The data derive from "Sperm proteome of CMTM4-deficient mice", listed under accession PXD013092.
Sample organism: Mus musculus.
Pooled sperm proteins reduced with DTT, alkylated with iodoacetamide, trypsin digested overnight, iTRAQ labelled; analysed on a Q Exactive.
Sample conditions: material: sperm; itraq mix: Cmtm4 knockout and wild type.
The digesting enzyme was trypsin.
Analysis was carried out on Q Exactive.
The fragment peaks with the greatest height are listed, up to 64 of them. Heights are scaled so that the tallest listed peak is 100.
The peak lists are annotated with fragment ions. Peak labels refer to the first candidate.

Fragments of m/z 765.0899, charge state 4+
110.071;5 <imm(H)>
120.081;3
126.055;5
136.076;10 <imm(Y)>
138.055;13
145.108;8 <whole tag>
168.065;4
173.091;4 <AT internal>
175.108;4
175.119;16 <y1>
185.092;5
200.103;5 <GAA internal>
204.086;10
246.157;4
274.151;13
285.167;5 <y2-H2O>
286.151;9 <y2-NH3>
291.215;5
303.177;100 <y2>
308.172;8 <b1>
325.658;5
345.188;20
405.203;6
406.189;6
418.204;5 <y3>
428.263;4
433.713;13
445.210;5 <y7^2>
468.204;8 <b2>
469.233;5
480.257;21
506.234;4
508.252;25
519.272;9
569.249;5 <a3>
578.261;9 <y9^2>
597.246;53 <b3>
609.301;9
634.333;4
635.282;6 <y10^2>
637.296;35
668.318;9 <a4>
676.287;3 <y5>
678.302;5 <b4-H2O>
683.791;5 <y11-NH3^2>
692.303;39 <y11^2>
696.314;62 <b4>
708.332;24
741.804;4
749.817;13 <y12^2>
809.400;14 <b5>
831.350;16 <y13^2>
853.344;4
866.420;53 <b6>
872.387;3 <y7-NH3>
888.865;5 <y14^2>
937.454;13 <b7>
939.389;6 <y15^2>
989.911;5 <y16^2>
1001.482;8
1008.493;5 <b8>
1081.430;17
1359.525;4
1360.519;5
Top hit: [iTRAQ4plex]-YC[Carbamidomethyl]EVLGAAATTDYN[Deamidated]NNHEGREEDQR
Confidence in the match: 0.95
Could also be: [iTRAQ4plex]-YC[Carbamidomethyl]EVLGAAATTDYNN[Deamidated]NHEGREEDQR (prob. 0.05)
These differ only in where the modification sits.
Monoisotopic mass: 3056.3288 Da; Intensity explained: 64%; Bond coverage: 21 of 24; Protein's organism: Mus musculus; Precursor neutral mass: 3056.330 Da; Stretches of unproven order: H17-E18, G19-R20